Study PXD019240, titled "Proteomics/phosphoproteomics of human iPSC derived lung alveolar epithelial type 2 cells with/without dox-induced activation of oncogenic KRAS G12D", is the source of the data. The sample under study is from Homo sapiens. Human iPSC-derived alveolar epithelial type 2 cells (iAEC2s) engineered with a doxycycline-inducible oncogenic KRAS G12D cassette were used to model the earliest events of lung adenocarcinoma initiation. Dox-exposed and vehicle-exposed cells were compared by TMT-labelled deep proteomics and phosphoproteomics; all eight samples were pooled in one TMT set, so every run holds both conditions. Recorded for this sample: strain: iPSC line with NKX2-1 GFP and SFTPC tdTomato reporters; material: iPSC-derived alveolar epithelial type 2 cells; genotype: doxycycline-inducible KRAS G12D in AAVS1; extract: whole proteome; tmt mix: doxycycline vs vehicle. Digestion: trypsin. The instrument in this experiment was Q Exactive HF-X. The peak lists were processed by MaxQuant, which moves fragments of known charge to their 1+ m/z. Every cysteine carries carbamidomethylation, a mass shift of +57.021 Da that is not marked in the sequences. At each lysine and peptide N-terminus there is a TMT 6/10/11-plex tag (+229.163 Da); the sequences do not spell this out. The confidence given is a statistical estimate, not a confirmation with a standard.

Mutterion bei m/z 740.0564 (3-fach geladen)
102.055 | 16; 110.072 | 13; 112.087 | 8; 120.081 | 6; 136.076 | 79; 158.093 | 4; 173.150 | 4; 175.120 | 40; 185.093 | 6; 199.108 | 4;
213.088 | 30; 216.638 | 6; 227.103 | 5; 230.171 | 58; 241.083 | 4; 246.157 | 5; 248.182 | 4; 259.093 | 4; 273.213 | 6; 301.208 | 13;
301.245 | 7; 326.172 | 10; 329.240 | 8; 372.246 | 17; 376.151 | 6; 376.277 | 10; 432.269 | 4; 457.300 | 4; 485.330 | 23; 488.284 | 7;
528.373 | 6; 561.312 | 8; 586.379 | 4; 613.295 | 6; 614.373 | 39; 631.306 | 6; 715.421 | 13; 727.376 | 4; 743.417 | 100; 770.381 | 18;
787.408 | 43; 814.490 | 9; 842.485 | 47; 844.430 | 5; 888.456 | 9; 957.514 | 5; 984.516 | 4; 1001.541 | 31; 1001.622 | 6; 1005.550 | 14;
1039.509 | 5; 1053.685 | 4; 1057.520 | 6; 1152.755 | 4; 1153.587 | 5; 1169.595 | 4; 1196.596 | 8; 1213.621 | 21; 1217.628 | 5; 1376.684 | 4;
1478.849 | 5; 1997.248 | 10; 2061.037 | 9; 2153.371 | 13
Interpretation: AALEEVYPDLTPEETRR 99%
Modified residues: only the fixed ones | Formula: C94[13C]4H157N24[15N]O33 | Theoretical neutral mass: 2217.1480 Da | Share of listed intensity explained: 81% | Bond coverage: 13 of 16 | Species: Homo sapiens
Identified fragments: 175.120 [y1], 432.269 [y3], 216.638 [y3²⁺], 561.312 [y4], 787.408 [y6], 888.456 [y7], 1001.541 [y8], 1213.621 [y10], 1376.684 [y11], 301.208 [b1], 372.246 [b2], 485.330 [b3], 614.373 [b4], 743.417 [b5], 842.485 [b6], 1005.550 [b7], 1217.628 [b9], 158.093 [y1-NH3], 770.381 [y6-NH3], 984.516 [y8-NH3], 1196.596 [y10-NH3], 273.213 [a1], 586.379 [a4], 715.421 [a5], 814.490 [a6], 185.093 [int PD-CO], 199.108 [int TP], 213.088 [int PD], 227.103 [int PE], 241.083 [int EE-H2O], 259.093 [int EE], 326.172 [int PDL], 376.151 [int YPD], 613.295 [int PEETR], 102.055 [E immonium], 112.087 [R-NH3 immonium], 136.076 [Y immonium], 230.171 [tag ion]